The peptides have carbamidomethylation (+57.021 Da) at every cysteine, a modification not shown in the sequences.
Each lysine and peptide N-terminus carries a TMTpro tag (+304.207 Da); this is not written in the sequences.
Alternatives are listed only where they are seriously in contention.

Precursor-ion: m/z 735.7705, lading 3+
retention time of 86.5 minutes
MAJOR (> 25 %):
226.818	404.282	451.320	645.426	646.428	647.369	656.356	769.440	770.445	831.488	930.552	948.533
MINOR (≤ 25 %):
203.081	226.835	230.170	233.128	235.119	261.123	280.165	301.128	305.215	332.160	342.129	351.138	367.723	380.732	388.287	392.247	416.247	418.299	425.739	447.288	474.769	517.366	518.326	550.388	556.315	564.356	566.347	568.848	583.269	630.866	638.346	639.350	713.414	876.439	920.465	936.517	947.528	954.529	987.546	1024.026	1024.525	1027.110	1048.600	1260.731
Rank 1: LDNIAVITIDVPGEK, probability 0.99
PTMs: only the fixed ones; Formula: C87[13C]14H171N19[15N]4O30; Monoisotopic mass: 2204.2913 Da; Bond coverage: 7 of 14; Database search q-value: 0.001; Residues the ladder does not order: D2-N3, I4-A5, I7-I9, D10-V11, P12-E14
Peaks accounted for: 451.320 y1 +K | 367.723 y4++ +PGE | 948.533 y6 +DV | 474.769 y6++ | 418.299 b1 +L | 647.369 b3 +DN | 831.488 b5 +IA | 930.552 b6 +V | 305.215 intact tag
Likely co-fragmented peptide: SYTLPSLPYAYDALEPHFDK [z=4] - 566.347 y2 | 656.356 b3 | 713.414 y3 | 769.440 b4 | 947.528 y5

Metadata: Proteolytic enzyme: trypsin. For these measurements the instrument was Orbitrap Fusion Lumos.